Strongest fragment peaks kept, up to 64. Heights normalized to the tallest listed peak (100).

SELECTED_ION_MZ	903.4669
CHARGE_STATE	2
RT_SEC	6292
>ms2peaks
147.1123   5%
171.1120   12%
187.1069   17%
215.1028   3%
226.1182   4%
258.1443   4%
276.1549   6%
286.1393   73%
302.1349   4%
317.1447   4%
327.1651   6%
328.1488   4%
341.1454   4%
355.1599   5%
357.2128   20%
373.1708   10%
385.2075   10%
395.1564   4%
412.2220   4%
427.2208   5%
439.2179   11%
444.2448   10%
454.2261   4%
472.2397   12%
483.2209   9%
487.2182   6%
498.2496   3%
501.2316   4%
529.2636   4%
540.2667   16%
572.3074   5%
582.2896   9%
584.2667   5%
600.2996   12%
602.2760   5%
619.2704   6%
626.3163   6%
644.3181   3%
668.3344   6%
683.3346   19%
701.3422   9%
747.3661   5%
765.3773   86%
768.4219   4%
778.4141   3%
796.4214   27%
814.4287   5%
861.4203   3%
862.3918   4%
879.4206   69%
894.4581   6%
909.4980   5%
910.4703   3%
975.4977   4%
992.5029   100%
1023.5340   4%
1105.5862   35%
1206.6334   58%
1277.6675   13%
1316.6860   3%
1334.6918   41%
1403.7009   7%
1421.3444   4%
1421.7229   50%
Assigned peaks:
y1 147.1123
y2 276.1549
y3 439.2179
y4 540.2667
y6 765.3773
y7 879.4206
y8 992.5029
y9 1105.5862
y10 1206.6334
y11 1277.6675
y12 1334.6918
y13 1421.7229
b2 171.1120
b3 286.1393
b4 385.2075
b5 472.2397
b6 529.2636
b7 600.2996
b8 701.3422
b9 814.4287
y6-H2O 747.3661
y7-NH3 862.3918
y12-H2O 1316.6860
b5-H2O 454.2261
b7-H2O 582.2896
b8-H2O 683.3346
b9-H2O 796.4214
b10-H2O 909.4980
a3 258.1443
a4 357.2128
a5 444.2448
parent-H2O++ 894.4581
int. VS 187.1069
int. DV 215.1028
int. PQ 226.1182
int. DVS 302.1349
int. SGAT 317.1447
int. PQT 327.1651
int. PQTYE 619.2704
Best match: GLDVSGATIINPQTYEK
Confidence in the match: 99%
Other candidates: none
Modifications: none
Chemical formula: C79H128N20O28
Precursor error: -0.8 ppm
Observed mass: 1804.919 Da
Order taken from the database: G1-L2, P12-Q13

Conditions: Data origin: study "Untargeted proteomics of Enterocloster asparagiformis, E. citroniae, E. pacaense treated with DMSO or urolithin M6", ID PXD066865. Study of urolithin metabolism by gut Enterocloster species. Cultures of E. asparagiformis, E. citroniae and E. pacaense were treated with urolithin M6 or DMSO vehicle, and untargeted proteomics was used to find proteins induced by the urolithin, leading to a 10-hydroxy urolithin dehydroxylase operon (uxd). The sample: material: cell lysate; treatment: vehicle (DMSO); time: 4 h. enzyme=trypsin. For these measurements the instrument was Orbitrap Fusion.